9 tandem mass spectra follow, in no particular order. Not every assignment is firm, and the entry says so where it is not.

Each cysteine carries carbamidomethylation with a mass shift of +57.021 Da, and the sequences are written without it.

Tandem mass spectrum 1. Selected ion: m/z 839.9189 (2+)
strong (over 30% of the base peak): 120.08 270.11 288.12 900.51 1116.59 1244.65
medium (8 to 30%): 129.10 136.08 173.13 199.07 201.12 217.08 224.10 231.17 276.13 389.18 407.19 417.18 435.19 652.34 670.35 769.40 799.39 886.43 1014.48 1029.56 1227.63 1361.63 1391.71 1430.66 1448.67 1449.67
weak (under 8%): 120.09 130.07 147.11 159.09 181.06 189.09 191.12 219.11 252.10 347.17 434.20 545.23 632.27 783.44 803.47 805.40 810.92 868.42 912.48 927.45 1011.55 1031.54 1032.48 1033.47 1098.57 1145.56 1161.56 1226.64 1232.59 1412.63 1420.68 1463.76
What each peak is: y8 (900.51) | y10 (1116.59) | imm(F) (120.08) | y11 (1244.65) | b3-H2O (270.11) | b3 (288.12) | b2-H2O (199.07) | y12 (1391.71) | internal FQ (276.13) | a4 (407.19) | b2 (217.08) | y11-NH3 (1227.63) | internal IS (201.12) | b13 iso1 (1449.67) | internal IS-CO (173.13) | b4-H2O (417.18) | b13-H2O (1430.66) | y9 (1029.56) | internal PRISES (670.35) | b13 (1448.67) | b12 (1361.63) | y2 (231.17) | b4 (435.19) | b6-H2O (632.27) | a2 (189.09) | internal AFQ (347.17) | y10-H2O (1098.57) | internal AF (219.11) | b10 (1145.56) | y11-H2O (1226.64) | internal SAFQ (434.20) | internal AF-CO (191.12) | y7 (803.47) | b11 (1232.59) | y9-H2O (1011.55) | b9 iso1 (1033.47) | b9 (1032.48) | b5-H2O (545.23)
Peptide call: ESAFQSEPRISESLV
Probability correct: 0.99
Other possibilities: none found
PTMs: none; Specificity: one end was not made by the enzyme

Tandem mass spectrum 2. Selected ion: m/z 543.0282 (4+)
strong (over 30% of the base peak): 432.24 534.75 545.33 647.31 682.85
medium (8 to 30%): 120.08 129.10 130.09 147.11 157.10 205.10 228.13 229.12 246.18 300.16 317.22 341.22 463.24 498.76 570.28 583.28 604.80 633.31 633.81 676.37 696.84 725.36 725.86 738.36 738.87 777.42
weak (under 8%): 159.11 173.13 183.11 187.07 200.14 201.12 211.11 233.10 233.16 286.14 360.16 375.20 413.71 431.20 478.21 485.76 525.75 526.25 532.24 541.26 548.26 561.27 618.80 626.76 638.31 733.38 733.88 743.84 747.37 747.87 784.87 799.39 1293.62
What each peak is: y5 (545.33) | y4 (432.24) | y7 (777.42) | y6 (676.37) | y1 (147.11) | b2 (228.13) | y1-H2O (129.10) | internal IDA (300.16) | y1-NH3 (130.09) | y3 (317.22) | y2 (246.18) | imm(F) (120.08) | b3 (341.22) | a2 (200.14) | internal MID (360.16) | b2-NH3 (211.11) | internal DAV (286.14) | y16 2+ (784.87) | internal MIDA (431.20) | b13 (1293.62) | internal NLF (375.20) | y3 2+ (159.11)
Peptide call: LNLFIGASVDPAGVTMIDAVK and a calcium ion in place of two protons (+37.947 Da), position not fixed by the fragments
Probability correct: 0.90
Other possibilities: none found

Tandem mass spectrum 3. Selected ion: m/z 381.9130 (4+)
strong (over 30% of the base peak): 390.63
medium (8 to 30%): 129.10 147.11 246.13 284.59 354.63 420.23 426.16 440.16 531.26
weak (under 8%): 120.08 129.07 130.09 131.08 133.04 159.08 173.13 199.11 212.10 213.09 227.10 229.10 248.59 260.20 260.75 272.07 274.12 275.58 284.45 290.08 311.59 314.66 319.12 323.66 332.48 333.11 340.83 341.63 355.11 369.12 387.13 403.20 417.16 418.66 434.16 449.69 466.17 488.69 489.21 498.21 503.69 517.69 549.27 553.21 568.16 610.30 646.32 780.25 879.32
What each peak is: y4-H2O (531.26) | y1 (147.11) | y3 (420.23) | y1-H2O (129.10) | y1-NH3 (130.09) | y2 (260.20) | b8 (780.25) | y4 (549.27) | imm(C(cam)) (133.04) | y5 (646.32) | y5 2+ (323.66) | a2 (131.08) | internal PEC (387.13) | b2 (159.08) | y3-NH3 (403.20) | y5-H2O 2+ (314.66) | b9 (879.32) | internal PEC-H2O (369.12) | b3-H2O (212.10) | b6 (568.16)
Peptide call: ASAQGDPDVPECLK + a calcium ion in place of two protons (+37.947 Da) (site open)
Probability correct: 0.90
Other possibilities: none found

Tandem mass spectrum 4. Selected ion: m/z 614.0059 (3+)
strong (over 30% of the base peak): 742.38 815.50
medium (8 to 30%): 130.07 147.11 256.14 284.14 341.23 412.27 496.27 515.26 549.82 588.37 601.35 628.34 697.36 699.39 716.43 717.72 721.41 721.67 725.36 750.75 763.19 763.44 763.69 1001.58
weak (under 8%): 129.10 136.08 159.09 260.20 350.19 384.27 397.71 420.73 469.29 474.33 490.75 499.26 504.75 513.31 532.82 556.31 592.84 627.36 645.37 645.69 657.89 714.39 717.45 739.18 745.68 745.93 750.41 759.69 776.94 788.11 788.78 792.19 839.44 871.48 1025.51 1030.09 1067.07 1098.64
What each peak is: b6 (742.38) | y7 (815.50) | y6 (716.43) | b5 (628.34) | internal PW-CO (256.14) | internal PW (284.14) | y8 (1001.58) | b6-NH3 (725.36) | y5 (588.37) | b4 (515.26) | y9 2+ (549.82) | y1 (147.11) | y2 (260.20) | b8-NH3 2+ (504.75) | internal RDLN (499.26) | y4 (474.33) | b8 (1025.51) | b7 (839.44) | a6 (714.39) | imm(W) (159.09) | y9 (1098.64) | y1-H2O (129.10)
Peptide call: (carb)-SLRDLNPWVQNTLLK
Probability correct: 0.80
Other possibilities: none found

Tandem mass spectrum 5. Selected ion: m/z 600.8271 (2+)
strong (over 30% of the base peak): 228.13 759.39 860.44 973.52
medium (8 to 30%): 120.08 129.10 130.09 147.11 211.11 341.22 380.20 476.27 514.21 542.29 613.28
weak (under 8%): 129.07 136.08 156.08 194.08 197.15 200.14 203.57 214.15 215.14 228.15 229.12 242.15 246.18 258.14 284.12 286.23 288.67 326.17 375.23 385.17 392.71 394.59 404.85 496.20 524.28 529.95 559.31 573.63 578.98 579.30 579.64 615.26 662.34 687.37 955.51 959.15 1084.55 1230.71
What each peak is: y7 (759.39) | b2 (228.13) | y8 (860.44) | y9 (973.52) | b2-NH3 (211.11) | internal PGQ(deam)TE (514.21) | y1-H2O (129.10) | y1 (147.11) | internal PGQ(deam)TEV (613.28) | b3 (341.22) | y1-NH3 (130.09) | y7 2+ (380.20) | y10-H2O 2+ (542.29) | y4 (476.27) | internal QL (242.15) | y2 (246.18) | y9-H2O (955.51) | y6 (662.34) | internal PGQ(deam) (284.12) | a2 (200.14) | y10-NH3 (1084.55) | internal TPGQ(deam) (385.17) | internal LT (215.14) | internal EV (229.12) | y3 (375.23) | internal QL-CO (214.15)
Peptide call: VQLTPGQ(deam)TEVK
Probability correct: 0.95
Other possibilities: none found
PTMs: deamidation on Q7

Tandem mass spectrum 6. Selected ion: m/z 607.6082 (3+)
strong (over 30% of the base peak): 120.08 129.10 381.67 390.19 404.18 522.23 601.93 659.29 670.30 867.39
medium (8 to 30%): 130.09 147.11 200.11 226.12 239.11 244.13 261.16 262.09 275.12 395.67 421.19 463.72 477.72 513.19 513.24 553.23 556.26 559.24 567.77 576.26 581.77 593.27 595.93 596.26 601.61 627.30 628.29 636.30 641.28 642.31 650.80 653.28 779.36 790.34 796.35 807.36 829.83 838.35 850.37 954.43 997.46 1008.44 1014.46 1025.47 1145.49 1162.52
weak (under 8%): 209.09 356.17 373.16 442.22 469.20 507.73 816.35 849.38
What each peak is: b5 (670.30) | y1-H2O (129.10) | b6 2+ (404.18) | precursor-NH3 3+ (601.93) | y5 (659.29) | y7 (867.39) | imm(F) (120.08) | y4 (522.23) | y2 (261.16) | b6 (807.36) | b9 2+ (581.77) | b4 (556.26) | y3 (421.19) | b8 2+ (513.24) | b8 (1025.47) | y6 (796.35) | y1-NH3 (130.09) | b7 2+ (477.72) | y8 (1014.46) | y1 (147.11) | b5-NH3 (653.28) | b9 (1162.52) | y5-H2O (641.28) | internal HH (275.12) | b7 (954.43) | b6-NH3 2+ (395.67) | a5 (642.31) | precursor-H2O 3+ (601.61) | y2-NH3 (244.13) | b6-NH3 (790.34) | internal HT (239.11) | b1 (200.11) | b9-NH3 (1145.49) | y9 2+ (576.26) | y7-NH3 (850.37) | b8-NH3 (1008.44) | internal TC (262.09) | internal HTCN (513.19) | a6 (779.36) | y8 2+ (507.73) | y7-H2O (849.38) | internal HFA (356.17) | b7-NH3 2+ (469.20) | b3 (442.22)
Peptide call: (carb)-RQNNNHFAHHTCNK
Probability correct: 0.90
Other possibilities: none found
PTMs: carbamylation on the N-terminus

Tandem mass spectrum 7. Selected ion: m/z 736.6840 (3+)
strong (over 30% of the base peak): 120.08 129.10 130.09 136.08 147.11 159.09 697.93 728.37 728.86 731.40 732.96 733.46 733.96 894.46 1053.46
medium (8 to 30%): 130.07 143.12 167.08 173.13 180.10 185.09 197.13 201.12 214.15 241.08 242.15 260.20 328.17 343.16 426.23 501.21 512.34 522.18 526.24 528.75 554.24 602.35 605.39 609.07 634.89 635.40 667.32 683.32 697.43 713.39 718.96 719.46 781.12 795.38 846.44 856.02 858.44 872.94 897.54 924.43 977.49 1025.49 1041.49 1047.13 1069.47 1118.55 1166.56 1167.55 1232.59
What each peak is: y7 (894.46) | imm(Y) (136.08) | y6 (731.40) | y1 (147.11) | y1-H2O (129.10) | b9 (1053.46) | y1-NH3 (130.09) | y5 (602.35) | b7 (795.38) | y8-CH4SO (977.49) | y2 (260.20) | y8 (1041.49) | b6 (667.32) | b8 (924.43) | b5 (554.24) | b10 iso1 (1167.55) | internal NDL (343.16) | a5 (526.24) | internal YEND (522.18) | y6-H2O (713.39) | b10 (1166.56)
Peptide call: GDLMHIQEELM(ox)YENDLLK selected as M+1
Probability correct: 0.99
Other possibilities: none found
PTMs: oxidation on M11

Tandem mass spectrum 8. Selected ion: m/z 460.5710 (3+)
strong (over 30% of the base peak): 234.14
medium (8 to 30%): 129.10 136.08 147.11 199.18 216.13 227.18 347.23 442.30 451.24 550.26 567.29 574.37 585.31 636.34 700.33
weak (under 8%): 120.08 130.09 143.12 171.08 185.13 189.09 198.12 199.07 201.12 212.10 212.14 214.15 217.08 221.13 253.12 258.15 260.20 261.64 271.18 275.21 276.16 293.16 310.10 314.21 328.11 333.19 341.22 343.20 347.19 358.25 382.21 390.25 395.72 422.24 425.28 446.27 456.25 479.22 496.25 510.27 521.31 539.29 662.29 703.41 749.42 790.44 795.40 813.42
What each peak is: y1-H2O (129.10) | y1 (147.11) | b6 (567.29) | y5 (700.33) | y5-CH4SO (636.34) | b6-NH3 (550.26) | y4 (585.31) | imm(Y) (136.08) | b5 (496.25) | b5-NH3 (479.22) | y1-NH3 (130.09) | y4 2+ (293.16) | y2 (275.21) | y3 (422.24) | y4-CH4SO (521.31) | a6 (539.29) | a2 (143.12) | y6 (813.42) | b4 (382.21) | y3-CH4SO (358.25) | y6-CH4SO (749.42) | b8 (795.40)
Peptide call: GIT(-h2o)QNALDYM(ox)KK
Probability correct: 0.80
Other possibilities: none found

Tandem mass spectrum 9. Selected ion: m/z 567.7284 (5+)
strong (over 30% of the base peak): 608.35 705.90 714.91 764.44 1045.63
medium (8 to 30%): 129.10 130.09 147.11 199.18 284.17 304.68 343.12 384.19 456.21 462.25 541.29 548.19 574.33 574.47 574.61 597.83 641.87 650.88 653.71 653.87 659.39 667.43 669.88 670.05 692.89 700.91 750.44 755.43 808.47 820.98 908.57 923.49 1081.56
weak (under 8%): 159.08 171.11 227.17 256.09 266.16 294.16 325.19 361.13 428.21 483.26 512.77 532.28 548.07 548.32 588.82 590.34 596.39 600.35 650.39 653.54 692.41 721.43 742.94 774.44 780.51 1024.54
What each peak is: y5 (608.35) | b13 2+ (714.91) | b14 2+ (764.44) | b9 (1045.63) | b13-H2O 2+ (705.90) | b12-H2O 2+ (641.87) | b12 2+ (650.88) | y10 2+ (541.29) | internal LI-CO (199.18) | y10 (1081.56) | b15 2+ (820.98) | y11 2+ (597.83) | y7 (808.47) | b8 (908.57) | y8 (923.49) | y2 (284.17) | a1 (129.10) | b6 (667.43) | internal PGTQ (384.19) | y8 2+ (462.25) | y1 (147.11) | y5 2+ (304.68) | b14-H2O 2+ (755.43) | y1-NH3 (130.09) | y10-H2O 2+ (532.28) | y6 (721.43) | internal GT (159.08) | internal GTDS (361.13) | b11 2+ (600.35) | y11-H2O 2+ (588.82) | internal PGTQV (483.26) | b7 (780.51) | internal GL (171.11) | y9 2+ (512.77) | internal LI (227.17) | y9 (1024.54) | b5 (596.39) | y2-H2O (266.16) | internal IPN (325.19)
Peptide call: (carb)-LLRGLAIQHPGTQVLIGTDSIPNLHK
Probability correct: 0.75
Other possibilities: none found

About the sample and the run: The proteins were cleaved with trypsin. MS/MS on Orbitrap Exploris 480, fragmentation by HCD.